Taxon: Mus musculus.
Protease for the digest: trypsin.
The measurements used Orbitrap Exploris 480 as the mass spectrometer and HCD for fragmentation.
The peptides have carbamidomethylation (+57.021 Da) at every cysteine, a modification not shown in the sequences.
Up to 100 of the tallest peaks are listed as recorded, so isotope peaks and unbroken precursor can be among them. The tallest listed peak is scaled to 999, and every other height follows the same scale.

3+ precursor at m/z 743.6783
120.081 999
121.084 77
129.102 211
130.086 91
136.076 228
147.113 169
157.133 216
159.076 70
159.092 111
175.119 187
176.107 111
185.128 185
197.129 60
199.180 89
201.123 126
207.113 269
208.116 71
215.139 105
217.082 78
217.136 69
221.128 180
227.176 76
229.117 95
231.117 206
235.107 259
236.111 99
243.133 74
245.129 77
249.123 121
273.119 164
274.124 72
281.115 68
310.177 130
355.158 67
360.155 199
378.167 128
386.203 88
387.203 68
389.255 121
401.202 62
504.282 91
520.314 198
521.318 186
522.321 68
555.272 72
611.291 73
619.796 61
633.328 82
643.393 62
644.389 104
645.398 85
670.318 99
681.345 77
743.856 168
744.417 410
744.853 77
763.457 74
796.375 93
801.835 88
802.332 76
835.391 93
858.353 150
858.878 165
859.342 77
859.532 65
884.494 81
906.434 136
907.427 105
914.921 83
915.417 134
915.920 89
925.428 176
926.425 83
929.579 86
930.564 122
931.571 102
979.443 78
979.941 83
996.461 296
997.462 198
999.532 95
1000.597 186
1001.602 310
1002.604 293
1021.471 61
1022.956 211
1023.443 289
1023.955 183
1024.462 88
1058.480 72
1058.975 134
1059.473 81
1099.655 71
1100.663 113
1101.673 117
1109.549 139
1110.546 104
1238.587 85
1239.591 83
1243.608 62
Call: not identified
Measured neutral mass: 2228.013 Da